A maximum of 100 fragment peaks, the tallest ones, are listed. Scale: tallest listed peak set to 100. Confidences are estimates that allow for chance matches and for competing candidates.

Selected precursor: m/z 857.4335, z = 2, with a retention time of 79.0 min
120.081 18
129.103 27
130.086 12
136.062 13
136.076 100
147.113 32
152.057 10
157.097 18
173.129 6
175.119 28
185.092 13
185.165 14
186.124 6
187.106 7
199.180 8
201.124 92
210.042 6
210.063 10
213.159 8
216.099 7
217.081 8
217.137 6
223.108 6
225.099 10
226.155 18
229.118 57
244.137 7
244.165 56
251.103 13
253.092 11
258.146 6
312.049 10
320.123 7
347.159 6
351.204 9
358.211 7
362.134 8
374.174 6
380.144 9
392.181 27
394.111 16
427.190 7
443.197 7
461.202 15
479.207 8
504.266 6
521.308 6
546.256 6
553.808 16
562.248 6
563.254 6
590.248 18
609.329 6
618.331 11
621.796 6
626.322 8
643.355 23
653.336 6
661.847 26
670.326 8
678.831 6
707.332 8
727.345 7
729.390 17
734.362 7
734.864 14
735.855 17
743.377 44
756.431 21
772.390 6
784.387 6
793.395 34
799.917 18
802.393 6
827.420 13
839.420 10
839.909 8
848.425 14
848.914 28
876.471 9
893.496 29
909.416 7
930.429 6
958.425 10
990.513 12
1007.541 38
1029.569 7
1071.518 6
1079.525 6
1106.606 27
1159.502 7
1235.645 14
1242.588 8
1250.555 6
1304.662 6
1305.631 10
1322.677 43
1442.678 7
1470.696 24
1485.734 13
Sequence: DIYSEVNHIRENPK
ID confidence: 99%
Mods: none
Chemical formula: C74H116N22O25
Source protein: Nematode cuticle collagen N-terminal domain-containing protein (col-95, Q86MP1)
Protein positions: 59-72
Stretches of unproven order: R10-E11
Assignments:
129.103: y1-H2O
130.086: y1-NH3
136.076: imm Y
147.113: y1
201.124: a2
217.081: int(SE)
223.108: int(YS-CO)
226.155: y2-H2O
229.118: b2
244.165: y2
251.103: int(YS)
358.211: y3
362.134: int(YSE-H2O)
374.174: b3-H2O
380.144: int(YSE)
392.181: b3
461.202: b4-H2O
479.207: b4
504.266: y8 2+
553.808: y9 2+
590.248: b5-H2O
609.329: y10-H2O 2+
618.331: y10 2+
626.322: y5-NH3
643.355: y5
653.336: y11-NH3 2+
661.847: y11 2+
670.326: b11-NH3 2+
678.831: b11 2+
707.332: b6
727.345: b12-NH3 2+
734.362: y12-H2O 2+
734.864: y12-NH3 2+
735.855: b12 2+
743.377: y12 2+
756.431: y6
784.387: b13 2+
799.917: y13 2+
848.425: parent-H2O 2+
848.914: parent-NH3 2+
876.471: y7-NH3
893.496: y7
930.429: a8
958.425: b8
990.513: y8-NH3
1007.541: y8
1071.518: b9
1106.606: y9
1235.645: y10
1304.662: y11-H2O
1305.631: y11-NH3
1322.677: y11
1470.696: b12
1485.734: y12

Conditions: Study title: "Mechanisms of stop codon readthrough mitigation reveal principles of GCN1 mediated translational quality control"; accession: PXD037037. The study covers Caenorhabditis elegans and Homo sapiens. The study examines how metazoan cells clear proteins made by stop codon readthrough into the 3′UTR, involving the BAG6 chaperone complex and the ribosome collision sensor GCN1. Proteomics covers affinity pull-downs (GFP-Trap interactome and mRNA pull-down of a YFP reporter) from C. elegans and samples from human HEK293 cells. Protease used: trypsin. The measurements used Q Exactive HF as the mass spectrometer and HCD for fragmentation.